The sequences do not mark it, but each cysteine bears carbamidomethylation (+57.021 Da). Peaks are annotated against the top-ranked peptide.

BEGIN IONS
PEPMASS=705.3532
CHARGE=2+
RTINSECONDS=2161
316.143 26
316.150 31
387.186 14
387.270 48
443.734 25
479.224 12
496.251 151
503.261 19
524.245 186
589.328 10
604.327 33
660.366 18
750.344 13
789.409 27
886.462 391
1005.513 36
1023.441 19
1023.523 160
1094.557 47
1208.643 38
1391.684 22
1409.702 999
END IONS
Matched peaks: b3 at 316.15, b4 at 387.19, y3 at 387.27, y8^2 at 443.73, a5 at 496.25, y9-H2O^2 at 503.26, b5 at 524.25, y5 at 589.33, y11^2 at 604.33, y6 at 660.37, b7 at 750.34, y7 at 789.41, y8 at 886.46, y9-H2O at 1005.51, b10 at 1023.44, y9 at 1023.52, y10 at 1094.56, precursor at 1409.70
Best match: SDLAHPEASDLVR
Reliability: 0.99
Alternatives: none found
Mods: none
Precursor mass error: -2.0 ppm
Share of listed intensity explained: 96%
Backbone bonds with an ion: 8 of 12
Protein's organism: Caulobacter vibrioides
Measured neutral mass: 1408.692 Da
Termini: one end was not made by the enzyme

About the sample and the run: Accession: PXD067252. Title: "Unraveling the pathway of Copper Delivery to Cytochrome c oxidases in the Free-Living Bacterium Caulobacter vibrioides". Sample: Caulobacter vibrioides NA1000. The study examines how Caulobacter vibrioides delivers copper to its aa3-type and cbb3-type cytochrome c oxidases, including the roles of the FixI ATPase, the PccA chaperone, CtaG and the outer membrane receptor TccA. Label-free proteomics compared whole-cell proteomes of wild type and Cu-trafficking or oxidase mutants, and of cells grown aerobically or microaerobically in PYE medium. Recorded for this sample: strain: NA1000; material: whole cells. Proteins were digested with trypsin. Which instrument? timsTOF Pro.